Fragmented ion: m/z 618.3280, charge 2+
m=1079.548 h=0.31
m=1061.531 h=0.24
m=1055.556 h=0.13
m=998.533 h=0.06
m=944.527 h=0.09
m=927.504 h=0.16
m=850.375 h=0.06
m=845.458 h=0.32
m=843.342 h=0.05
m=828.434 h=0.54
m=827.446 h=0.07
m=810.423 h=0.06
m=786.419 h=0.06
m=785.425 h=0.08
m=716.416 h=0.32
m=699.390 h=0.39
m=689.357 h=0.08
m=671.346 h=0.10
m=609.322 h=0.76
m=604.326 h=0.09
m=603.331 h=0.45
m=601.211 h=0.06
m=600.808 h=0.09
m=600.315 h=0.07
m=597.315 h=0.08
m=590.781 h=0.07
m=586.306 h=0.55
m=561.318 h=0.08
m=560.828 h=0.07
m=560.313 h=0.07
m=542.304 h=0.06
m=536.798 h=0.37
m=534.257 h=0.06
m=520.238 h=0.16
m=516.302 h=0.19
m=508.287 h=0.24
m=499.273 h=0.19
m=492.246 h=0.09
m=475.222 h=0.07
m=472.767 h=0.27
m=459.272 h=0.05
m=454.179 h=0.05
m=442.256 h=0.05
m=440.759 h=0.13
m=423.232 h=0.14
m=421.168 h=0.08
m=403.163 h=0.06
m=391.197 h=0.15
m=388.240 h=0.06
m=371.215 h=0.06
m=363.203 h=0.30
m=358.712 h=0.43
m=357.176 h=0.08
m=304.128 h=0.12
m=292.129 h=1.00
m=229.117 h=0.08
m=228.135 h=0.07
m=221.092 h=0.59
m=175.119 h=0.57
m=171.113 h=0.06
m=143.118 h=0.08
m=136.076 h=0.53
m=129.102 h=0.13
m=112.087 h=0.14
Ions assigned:
mz,ion
175.12,y1
388.24,y3
516.30,y5
603.33,y6
716.42,y7
358.71,y7++
845.46,y8
423.23,y8++
944.53,y9
472.77,y9++
508.29,y10++
536.80,y11++
221.09,b2
292.13,b3
391.20,b4
520.24,b5
1061.53,b11
371.22,y3-NH3
442.26,y4-NH3
499.27,y5-NH3
586.31,y6-NH3
699.39,y7-NH3
827.45,y8-H2O
828.43,y8-NH3
927.50,y9-NH3
998.53,y10-NH3
1055.56,y11-NH3
363.20,a4
492.25,a5
609.32,parent-H2O++
143.12,internal AV-CO
171.11,internal AV
228.14,internal GAV
229.12,internal VE
357.18,internal GAVE
112.09,R-NH3 immonium
136.08,Y immonium
Proposed sequence: YGAVELSGAGRR [99%]
Elemental formula: C52H86N18O17
Theoretical neutral mass: 1234.6418 Da
Explained intensity: 81%
Bonds covered: 9 of 11
Measured neutral mass: 1234.641 Da
Residues the ladder does not order: G8-A9, G10-R11

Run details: Sample conditions: run type: standard. Ions fragmented via HCD. Source: synthetic peptides.